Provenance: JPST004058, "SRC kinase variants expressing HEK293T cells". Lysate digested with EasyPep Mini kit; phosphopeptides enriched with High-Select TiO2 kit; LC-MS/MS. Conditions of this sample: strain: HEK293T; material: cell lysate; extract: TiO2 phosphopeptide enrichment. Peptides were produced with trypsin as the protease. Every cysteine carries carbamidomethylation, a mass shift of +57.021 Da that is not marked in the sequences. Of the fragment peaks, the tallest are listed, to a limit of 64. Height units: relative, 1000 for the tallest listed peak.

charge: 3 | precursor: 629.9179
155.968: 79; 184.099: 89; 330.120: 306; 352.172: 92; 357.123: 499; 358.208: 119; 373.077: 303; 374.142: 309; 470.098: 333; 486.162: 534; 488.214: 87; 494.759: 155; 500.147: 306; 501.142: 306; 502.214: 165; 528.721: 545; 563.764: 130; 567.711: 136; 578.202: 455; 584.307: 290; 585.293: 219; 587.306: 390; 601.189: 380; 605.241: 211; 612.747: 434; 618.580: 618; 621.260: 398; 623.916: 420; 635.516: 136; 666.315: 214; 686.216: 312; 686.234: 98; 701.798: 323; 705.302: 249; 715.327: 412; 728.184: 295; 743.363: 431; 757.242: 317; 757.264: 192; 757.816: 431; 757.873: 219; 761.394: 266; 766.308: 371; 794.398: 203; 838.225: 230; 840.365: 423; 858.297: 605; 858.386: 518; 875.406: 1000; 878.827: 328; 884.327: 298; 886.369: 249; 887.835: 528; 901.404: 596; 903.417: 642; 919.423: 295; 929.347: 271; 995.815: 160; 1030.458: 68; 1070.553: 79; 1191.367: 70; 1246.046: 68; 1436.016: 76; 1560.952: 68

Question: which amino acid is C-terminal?
The residue is arginine (R).

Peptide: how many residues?
It contains 14 residues.

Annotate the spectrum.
[(357.123, "b2"), (486.162, "b3"), (601.189, "b4"), (623.916, "prec-H2O+++"), (701.798, "y11++"), (715.327, "y6"), (757.816, "y12-NH3++"), (766.308, "y12++"), (858.297, "b6"), (878.827, "y13-H2O++"), (887.835, "y13++"), (901.404, "y7"), (1030.458, "y8")]

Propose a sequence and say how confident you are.
LY(ph)EDQEEWMSHGQR
Posterior probability: 99%
Not ruled out: none found

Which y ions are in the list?
y6, y7, y8, y11, y12 and y13.

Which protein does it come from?
Zinc finger protein 518B (ZNF518B, Q9C0D4), residues 1044 to 1057.